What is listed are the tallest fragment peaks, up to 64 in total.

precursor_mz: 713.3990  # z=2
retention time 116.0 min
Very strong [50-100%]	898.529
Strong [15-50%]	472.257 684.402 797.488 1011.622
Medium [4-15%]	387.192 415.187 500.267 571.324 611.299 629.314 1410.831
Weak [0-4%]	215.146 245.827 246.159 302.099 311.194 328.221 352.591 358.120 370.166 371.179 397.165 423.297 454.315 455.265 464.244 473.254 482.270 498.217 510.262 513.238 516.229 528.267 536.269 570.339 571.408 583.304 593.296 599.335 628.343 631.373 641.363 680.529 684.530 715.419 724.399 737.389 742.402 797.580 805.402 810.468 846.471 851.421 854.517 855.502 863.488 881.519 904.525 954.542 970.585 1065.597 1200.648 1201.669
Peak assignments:
m/z 246.16: y2 +AR
m/z 472.26: y4 +PE
m/z 571.32: y5 +V
m/z 684.40: y6 +L
m/z 797.49: y7 +L
m/z 898.53: y8 +T
m/z 1011.62: y9 +I
m/z 302.10: b3 +EGD
m/z 415.19: b4 +L
m/z 528.27: b5 +I
m/z 629.31: b6 +T
m/z 742.40: b7 +L
m/z 954.54: b9 +LV
m/z 881.52: y8-17
m/z 397.17: b4-18
m/z 510.26: b5-18
m/z 611.30: b6-18
m/z 724.40: b7-18
m/z 328.22: internal-LIT
m/z 423.30: internal-LLVP
Best candidate: EGDLITLLVPEAR
Match confidence: 99%
Molecular formula: C63H108N16O21; Precursor error: -2.8 ppm; Explained intensity: 74%; Cleavages seen: 8 of 12; Protein: BAR/IMD domain-containing adapter protein 2 (BAIAP2, Q9UQB8)

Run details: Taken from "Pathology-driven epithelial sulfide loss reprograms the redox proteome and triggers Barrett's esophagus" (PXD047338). The sample material stems from Homo sapiens. Sample details: material: esophageal biopsy. The proteins had been digested by trypsin. Spectra were acquired on timsTOF Pro 2.